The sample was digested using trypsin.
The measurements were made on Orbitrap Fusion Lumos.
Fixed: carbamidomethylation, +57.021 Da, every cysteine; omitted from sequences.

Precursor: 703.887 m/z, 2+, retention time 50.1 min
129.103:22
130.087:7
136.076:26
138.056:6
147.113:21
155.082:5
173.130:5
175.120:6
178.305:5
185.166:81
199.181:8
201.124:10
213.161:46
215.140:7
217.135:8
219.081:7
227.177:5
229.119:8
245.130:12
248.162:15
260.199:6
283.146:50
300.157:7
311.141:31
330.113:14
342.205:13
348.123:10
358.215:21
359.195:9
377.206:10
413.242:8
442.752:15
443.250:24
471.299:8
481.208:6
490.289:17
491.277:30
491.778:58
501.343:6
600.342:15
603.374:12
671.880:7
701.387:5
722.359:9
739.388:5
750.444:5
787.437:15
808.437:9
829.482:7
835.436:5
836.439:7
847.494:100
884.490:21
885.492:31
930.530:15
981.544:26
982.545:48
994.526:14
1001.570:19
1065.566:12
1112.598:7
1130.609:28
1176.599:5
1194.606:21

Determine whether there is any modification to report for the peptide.
Yes. To report: oxidation on M5.

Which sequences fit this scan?
1) LVEAM[Oxidation]PFLLETK (almost certain)

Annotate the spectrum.
129.103 y1-H2O; 130.087 y1-NH3; 147.113 y1; 185.166 a2; 213.161 b2; 248.162 y2; 300.157 int(VEA); 330.113 int(EAM[Oxidation]-H2O); 342.205 b3; 348.123 int(EAM[Oxidation]); 358.215 int(PFL); 359.195 y3-H2O; 377.206 y3; 413.242 b4; 471.299 int(PFLL); 490.289 y4; 600.342 int(PFLLE); 603.374 y5; 701.387 int(PFLLET); 750.444 y6; 829.482 y7-H2O; 847.494 y7; 930.530 y8-CH4SO; 994.526 y8; 1001.570 y9-CH4SO; 1065.566 y9; 1130.609 y10-CH4SO; 1176.599 y10-H2O; 1194.606 y10

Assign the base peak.
At m/z 847.494: y7, corresponding to the last 7 residues (PFLLETK), charge 1+.

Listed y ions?
y1, y2, y3, y4, y5, y6, y7, y8, y9 and y10.

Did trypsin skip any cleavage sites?
No site was missed.

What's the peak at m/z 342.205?
You are looking at b3 at m/z 342.205, which corresponds to the first 3 residues (LVE), charge 1+.